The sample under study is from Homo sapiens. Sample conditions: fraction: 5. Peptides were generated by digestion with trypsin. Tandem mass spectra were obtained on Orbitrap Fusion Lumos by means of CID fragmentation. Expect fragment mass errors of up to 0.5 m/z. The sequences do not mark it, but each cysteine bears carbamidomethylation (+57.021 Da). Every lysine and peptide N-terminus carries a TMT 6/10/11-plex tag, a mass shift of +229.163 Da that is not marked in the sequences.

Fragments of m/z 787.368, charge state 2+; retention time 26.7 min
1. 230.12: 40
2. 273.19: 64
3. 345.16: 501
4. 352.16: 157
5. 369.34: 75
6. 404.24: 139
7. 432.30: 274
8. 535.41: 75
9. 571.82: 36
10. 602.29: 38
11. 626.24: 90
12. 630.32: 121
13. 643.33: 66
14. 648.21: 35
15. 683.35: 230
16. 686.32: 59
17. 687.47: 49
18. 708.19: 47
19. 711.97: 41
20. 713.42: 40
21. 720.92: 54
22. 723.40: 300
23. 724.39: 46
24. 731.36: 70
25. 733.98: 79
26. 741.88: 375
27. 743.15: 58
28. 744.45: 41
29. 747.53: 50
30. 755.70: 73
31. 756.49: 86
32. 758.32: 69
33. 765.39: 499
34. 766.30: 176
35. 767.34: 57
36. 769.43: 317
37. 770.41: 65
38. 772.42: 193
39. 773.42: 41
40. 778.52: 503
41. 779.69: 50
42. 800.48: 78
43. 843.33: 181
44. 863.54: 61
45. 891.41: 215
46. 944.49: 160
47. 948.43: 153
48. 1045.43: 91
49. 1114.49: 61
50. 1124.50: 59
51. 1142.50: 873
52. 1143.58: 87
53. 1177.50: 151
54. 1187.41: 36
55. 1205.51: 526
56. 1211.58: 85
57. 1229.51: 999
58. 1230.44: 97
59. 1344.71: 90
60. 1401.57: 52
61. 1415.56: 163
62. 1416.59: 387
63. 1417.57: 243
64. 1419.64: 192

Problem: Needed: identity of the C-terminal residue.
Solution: Residue: arginine (R).

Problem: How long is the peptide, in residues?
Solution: 12 residues in total.

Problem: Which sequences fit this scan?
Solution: DSPTTCGPCPPR [very high, 99%]

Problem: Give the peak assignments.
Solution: 369.34 y(3); 626.24 y(5); 683.35 y(6); 843.33 y(7); 944.49 y(8); 1142.50 y(10); 571.82 y(10)^2; 1229.51 y(11); 345.16 b(1); 432.30 b(2); 630.32 b(4); 731.36 b(5); 891.41 b(6); 948.43 b(7); 1205.51 b(9); 352.16 y(3)-NH3; 1124.50 y(10)-H2O; 1211.58 y(11)-H2O; 713.42 b(5)-H2O; 1187.41 b(9)-H2O; 404.24 a(2); 602.29 a(4); 1177.50 a(9); 1045.43 y(9) or b(8); 778.52 parent-H2O^2; 1143.58 y(10)+i; 1230.44 y(11)+i

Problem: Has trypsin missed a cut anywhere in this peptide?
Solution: None were missed.